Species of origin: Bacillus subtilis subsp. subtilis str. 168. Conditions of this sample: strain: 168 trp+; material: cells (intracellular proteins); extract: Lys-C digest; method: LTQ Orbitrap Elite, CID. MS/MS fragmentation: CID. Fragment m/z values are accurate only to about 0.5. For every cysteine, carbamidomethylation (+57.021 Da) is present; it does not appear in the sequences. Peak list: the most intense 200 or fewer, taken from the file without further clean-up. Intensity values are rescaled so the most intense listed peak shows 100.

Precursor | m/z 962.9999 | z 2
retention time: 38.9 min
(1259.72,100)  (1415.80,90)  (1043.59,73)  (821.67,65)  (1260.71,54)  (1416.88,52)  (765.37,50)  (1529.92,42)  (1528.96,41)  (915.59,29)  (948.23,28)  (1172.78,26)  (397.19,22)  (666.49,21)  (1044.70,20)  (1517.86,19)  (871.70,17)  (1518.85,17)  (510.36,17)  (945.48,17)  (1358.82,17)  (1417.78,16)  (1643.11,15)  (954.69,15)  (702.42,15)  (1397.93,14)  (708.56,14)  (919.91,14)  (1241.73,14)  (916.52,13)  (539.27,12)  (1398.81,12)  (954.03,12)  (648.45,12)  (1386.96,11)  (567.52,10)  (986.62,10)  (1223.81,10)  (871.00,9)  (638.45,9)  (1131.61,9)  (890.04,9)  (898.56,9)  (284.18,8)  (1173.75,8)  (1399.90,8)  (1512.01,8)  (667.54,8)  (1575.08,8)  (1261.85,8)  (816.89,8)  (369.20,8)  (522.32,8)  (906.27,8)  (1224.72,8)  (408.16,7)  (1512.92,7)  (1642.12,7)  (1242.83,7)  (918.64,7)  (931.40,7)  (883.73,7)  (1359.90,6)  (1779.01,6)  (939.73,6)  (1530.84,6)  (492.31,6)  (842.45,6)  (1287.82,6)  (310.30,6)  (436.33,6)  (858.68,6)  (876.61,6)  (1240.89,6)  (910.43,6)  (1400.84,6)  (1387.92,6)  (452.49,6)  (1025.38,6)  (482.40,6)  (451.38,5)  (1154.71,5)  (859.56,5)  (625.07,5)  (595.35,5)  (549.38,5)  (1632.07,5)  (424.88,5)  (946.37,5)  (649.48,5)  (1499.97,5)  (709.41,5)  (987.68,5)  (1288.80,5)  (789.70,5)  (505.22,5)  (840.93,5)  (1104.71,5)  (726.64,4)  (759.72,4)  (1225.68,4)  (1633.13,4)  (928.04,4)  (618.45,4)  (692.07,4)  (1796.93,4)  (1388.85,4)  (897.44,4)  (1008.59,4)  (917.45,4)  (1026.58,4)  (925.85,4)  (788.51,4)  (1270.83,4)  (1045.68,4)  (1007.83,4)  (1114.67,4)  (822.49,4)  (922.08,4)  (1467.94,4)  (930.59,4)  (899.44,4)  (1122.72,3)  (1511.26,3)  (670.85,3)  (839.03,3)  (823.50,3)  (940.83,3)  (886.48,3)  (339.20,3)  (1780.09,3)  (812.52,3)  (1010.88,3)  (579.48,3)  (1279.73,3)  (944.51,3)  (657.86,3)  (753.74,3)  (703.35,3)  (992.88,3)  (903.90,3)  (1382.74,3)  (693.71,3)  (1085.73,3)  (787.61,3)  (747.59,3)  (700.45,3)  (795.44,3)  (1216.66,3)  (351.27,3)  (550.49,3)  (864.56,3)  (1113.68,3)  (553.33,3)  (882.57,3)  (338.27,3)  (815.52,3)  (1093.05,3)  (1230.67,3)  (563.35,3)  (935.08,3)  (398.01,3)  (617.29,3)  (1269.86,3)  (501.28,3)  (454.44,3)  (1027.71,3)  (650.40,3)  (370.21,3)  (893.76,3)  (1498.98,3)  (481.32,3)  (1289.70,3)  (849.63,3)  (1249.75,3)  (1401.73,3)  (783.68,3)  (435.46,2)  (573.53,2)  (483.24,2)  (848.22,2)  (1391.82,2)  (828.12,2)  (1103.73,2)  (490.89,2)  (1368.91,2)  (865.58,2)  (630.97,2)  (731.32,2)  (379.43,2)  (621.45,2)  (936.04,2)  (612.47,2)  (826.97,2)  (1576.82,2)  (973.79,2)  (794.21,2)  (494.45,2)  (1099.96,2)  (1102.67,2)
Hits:
1. SPVILGVSEGAGRYMGGFK - 0.99
Mods: none; Mass error: -1.3 ppm; Bonds covered: 16 of 18; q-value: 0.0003; Protein match: Probable fructose-bisphosphate aldolase (fbaA, P13243); Species: Bacillus subtilis; Measured neutral mass: 1923.985 Da; Order not shown by the fragments: G12-R13, G17-F18
Ion assignments: 351.27 y3, 539.27 y5, 702.42 y6, 915.59 y8, 986.62 y9, 1043.59 y10, 1172.78 y11, 1259.72 y12, 1358.82 y13, 1415.80 y14, 708.56 y14^2+, 1528.96 y15, 765.37 y15^2+, 821.67 y16^2+, 871.00 y17^2+, 919.91 y18^2+, 284.18 b3, 397.19 b4, 510.36 b5, 567.52 b6, 666.49 b7, 882.57 b9, 1223.81 b13, 1386.96 b14, 1517.86 b15, 1779.01 b18, 890.04 b18^2+, 898.56 y8-NH3, 1241.73 y12-H2O, 549.38 b6-H2O, 648.45 b7-H2O, 864.56 b9-H2O, 1368.91 b14-H2O, 482.40 a5, 638.45 a7, 954.03 precursor-H2O^2+, 398.01 b4 13C, 649.48 b7-H2O 13C, 667.54 b7 13C, 703.35 y6 13C, 899.44 y8-NH3 13C, 916.52 y8 13C, 987.68 y9 13C, 1044.70 y10 13C, 1173.75 y11 13C, 1224.72 b13 13C, 1242.83 y12-H2O 13C, 1260.71 y12 13C, 1359.90 y13 13C, 1387.92 b14 13C, 1416.88 y14 13C, 1518.85 b15 13C, 1529.92 y15 13C, 1780.09 b18 13C